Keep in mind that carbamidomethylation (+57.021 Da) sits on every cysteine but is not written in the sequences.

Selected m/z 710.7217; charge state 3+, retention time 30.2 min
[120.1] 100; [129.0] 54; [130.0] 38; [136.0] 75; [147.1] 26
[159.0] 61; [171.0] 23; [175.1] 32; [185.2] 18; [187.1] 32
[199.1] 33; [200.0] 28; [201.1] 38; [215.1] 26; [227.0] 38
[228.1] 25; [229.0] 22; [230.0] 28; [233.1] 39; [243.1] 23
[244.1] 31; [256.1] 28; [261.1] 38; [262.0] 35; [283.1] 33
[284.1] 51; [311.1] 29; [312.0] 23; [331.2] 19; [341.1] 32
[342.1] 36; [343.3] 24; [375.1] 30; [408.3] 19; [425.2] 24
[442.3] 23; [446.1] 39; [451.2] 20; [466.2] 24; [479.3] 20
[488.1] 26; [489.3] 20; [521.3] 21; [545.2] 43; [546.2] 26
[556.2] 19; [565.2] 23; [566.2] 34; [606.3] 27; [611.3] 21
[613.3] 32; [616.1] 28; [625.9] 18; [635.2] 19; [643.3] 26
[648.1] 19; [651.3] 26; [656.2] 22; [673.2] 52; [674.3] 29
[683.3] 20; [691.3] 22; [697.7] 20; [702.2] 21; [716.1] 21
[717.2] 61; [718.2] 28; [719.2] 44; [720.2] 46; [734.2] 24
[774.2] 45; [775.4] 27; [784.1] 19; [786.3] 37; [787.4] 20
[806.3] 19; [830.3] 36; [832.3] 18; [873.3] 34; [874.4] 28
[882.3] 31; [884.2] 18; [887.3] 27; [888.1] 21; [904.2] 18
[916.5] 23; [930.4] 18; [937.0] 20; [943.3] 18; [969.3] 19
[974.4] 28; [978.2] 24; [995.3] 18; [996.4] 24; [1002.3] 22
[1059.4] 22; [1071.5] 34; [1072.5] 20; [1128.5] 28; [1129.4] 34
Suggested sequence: KMAQFIPWGPTSIQVALSR (99%)
Modifications: none; Molecular formula: C98H156N26O25S; Precursor error: -1.1 ppm; Explained intensity: 29%; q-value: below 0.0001; Organism: Drosophila melanogaster; Precursor neutral mass: 2129.143 Da
Ion assignments: 120.1 imm(F), 159.0 imm(W), 673.2 y6, 719.2 b6, 545.2 y5, 446.1 y4, 786.3 y7, 262.0 y2, 1071.5 y10, 873.3 y8, 175.1 y1, 375.1 y3, 674.3 y6 M+1, 230.0 b4++, 974.4 y9, 1128.5 y11, 488.1 y9++, 565.2 y11++, 1059.4 b9, 656.2 y6-NH3, 1002.3 b8, 521.3 b9-H2O++, 702.2 b6-NH3, 1072.5 y10 M+1, 787.4 y7 M+1

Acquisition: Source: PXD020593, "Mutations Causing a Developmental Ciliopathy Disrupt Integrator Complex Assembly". The study's record names Drosophila melanogaster and Homo sapiens. The study identifies INTS13 germline variants in families with an oral-facial-digital ciliopathy and tests how they affect Integrator complex assembly. These runs are affinity pull-downs from nuclear extracts of S2 cells expressing tagged wild-type INTS13, the two patient-derived INTS13 variants, or INTS15, compared with control pull-downs, to identify co-purifying Integrator subunits. The proteins underwent trypsin digestion. Measurements were performed with Orbitrap Fusion as the instrument. Fragment tolerance: 0.5 m/z.